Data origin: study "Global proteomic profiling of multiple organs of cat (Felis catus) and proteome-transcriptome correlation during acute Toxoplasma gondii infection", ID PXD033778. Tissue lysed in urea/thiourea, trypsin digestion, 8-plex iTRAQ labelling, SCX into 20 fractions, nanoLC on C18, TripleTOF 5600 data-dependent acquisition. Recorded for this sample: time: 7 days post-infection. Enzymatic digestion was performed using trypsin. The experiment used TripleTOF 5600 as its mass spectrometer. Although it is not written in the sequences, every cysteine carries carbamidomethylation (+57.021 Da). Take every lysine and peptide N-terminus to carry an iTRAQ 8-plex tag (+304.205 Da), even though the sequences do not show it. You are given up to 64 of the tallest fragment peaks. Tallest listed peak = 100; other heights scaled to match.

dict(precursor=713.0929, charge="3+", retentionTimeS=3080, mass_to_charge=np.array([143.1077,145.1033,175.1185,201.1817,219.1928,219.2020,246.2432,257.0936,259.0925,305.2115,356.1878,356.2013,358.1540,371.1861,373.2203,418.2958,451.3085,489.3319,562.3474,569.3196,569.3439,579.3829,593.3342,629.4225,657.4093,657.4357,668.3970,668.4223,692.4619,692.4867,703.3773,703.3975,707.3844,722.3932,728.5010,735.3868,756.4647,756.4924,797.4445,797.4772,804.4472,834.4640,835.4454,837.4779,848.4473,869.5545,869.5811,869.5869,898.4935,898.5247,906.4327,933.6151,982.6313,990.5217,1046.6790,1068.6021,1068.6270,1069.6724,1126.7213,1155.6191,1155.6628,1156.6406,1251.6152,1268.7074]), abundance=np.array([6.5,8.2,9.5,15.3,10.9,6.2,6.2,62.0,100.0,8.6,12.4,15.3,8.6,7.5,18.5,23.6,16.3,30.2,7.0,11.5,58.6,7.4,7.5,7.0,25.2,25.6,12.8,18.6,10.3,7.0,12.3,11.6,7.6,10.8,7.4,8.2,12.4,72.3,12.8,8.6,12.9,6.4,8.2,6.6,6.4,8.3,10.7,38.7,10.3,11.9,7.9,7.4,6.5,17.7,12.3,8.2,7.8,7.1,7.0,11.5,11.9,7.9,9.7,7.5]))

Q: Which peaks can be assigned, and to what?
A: 175.1185 (y1 +R) | 373.2203 (y3 +PT) | 569.3439 (y5 +PV) | 668.3970 (y6 +V) | 797.4445 (y7 +E) | 898.4935 (y8 +T) | 1068.6021 (y10 +GL) | 1155.6191 (y11 +S) | 1268.7074 (y12 +L) | 418.2958 (b1 +L) | 489.3319 (b2 +A) | 657.4357 (b4 +PA) | 756.4924 (b5 +V) | 869.5811 (b6 +L) | 1069.6724 (b8 +LS) | 1126.7213 (b9 +G) | 356.1878 (y3-NH3) | 569.3196 (y11-H2O^2) | 629.4225 (a4) | 305.2115 (cleaved tag)

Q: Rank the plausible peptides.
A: LAPAVLLSGLTEVPVPTR
Match confidence: near certain, 99%
Alternatives: none close

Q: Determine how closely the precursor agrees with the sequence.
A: The expected m/z is 713.1014, making the error -12.0 ppm.

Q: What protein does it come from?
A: Anion exchange protein (SLC4A7, A0ABI7X6J5), residues 440 to 457.